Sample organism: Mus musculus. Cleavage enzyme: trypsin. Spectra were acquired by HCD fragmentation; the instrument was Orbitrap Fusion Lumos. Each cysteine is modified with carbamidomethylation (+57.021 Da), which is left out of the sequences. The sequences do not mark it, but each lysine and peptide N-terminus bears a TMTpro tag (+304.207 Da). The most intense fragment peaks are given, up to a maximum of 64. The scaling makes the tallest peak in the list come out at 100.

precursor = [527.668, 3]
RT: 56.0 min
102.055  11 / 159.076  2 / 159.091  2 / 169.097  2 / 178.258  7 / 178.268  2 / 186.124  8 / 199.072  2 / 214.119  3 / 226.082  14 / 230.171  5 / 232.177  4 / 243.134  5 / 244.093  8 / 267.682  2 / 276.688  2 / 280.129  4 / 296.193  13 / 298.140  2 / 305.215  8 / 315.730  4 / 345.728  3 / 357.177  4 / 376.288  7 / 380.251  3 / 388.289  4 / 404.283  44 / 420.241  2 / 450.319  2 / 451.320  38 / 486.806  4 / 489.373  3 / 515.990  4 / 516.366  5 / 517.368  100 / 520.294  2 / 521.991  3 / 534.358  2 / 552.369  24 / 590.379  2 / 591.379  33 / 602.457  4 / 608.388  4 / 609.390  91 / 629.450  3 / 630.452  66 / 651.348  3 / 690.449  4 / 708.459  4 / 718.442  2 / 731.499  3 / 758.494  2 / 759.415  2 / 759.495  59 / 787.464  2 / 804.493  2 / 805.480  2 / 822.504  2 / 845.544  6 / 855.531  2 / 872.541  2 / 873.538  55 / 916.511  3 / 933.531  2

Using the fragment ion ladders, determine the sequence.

From precursor m/z 527.668 and charge 3+, the neutral mass comes to 1579.982 Da.

Series: y; read from: C-terminus; start: water plus a proton (19.018):
y1 451.320: +432.302 = K(+304.21)
y2 552.369: +101.049 = T
y3 609.390: +57.021 = G
y4 708.459: +99.069 = V
y5 822.504: +114.045 = N
The last y ion falls 758.49 short of MH+, which corresponds to residues left unassigned

b ladder from the N-terminus, baseline proton = 1.007:
b1 404.283: +403.276 = V with the terminal +304.21
b2 517.368: +113.085 = L/I
b3 630.452: +113.084 = L/I
b4 759.495: +129.043 = E
b5 873.538: +114.043 = N

VIIENVGTK matches; calculated mass 1579.979 Da. Telling L from I takes more than these masses.

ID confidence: very high
Fragment assignments: 451.320 = y1, 552.369 = y2, 276.688 = y2²⁺, 609.390 = y3, 708.459 = y4, 822.504 = y5, 404.283 = b1, 517.368 = b2, 630.452 = b3, 759.495 = b4, 873.538 = b5, 534.358 = y2-H2O, 267.682 = y2-H2O²⁺, 591.379 = y3-H2O, 296.193 = y3-H2O²⁺, 690.449 = y4-H2O, 345.728 = y4-H2O²⁺, 804.493 = y5-H2O, 805.480 = y5-NH3, 933.531 = y6-H2O, 855.531 = b5-H2O, 376.288 = a1, 489.373 = a2, 602.457 = a3, 731.499 = a4, 845.544 = a5, 521.991 = precursor-NH3³⁺, 159.076 = int(GT), 186.124 = int(NV-CO), 214.119 = int(NV), 226.082 = int(EN-H2O), 243.134 = int(IE), 244.093 = int(EN), 357.177 = int(IEN), 102.055 = imm(E), 305.215 = intact tag